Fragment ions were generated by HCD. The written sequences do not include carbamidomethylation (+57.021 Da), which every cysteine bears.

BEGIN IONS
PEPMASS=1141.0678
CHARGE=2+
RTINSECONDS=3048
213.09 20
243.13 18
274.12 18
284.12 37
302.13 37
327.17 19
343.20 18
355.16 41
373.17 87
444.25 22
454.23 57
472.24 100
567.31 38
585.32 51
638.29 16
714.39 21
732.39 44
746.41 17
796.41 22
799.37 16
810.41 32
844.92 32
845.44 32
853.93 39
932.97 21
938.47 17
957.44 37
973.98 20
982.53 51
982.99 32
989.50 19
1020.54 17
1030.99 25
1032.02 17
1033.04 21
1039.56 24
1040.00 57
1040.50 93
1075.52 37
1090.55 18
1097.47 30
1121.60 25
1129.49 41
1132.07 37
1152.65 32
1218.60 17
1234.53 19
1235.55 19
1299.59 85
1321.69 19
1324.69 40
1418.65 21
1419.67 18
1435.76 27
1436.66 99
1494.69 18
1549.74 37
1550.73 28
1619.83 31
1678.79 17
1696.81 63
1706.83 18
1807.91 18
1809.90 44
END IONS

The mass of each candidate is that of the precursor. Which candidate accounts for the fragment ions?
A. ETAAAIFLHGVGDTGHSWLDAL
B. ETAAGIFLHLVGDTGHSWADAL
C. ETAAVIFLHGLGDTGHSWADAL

C, which is ETAAVIFLHGLGDTGHSWADAL. Matched b and y fragment ions: 4 for A, 14 for B and 22 for C.

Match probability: 0.99
Fragment assignments: y7 at 799.37, y9 +TG at 957.44, y11 +GD at 1129.49, y13 +GL at 1299.59, y14 +H at 1436.66, y15 +L at 1549.74, y16 +F at 1696.81, y17 +I at 1809.90, b3 +ETA at 302.13, b4 +A at 373.17, b5 +V at 472.24, b6 +I at 585.32, b7 +F at 732.39, b9 +LH at 982.53, b10 +G at 1039.56, b11 +L at 1152.65, b13 +GD at 1324.69, b16 +TGH at 1619.83, b16^2+ at 810.41, b17^2+ +S at 853.93, b20^2+ +WAD at 1040.00, b21^2+ +A at 1075.52, y14-18 at 1418.65, y16-18 at 1678.79, b2-18 at 213.09, b3-18 at 284.12, b4-18 at 355.16, b5-18 at 454.23, b6-18 at 567.31, b7-18 at 714.39, b17-18^2+ at 844.92, b20-18^2+ at 1030.99, a5 at 444.25, prec-18^2+ at 1132.07, internal SW at 274.12, internal TAAV at 343.20, b20^2+ isotope at 1040.50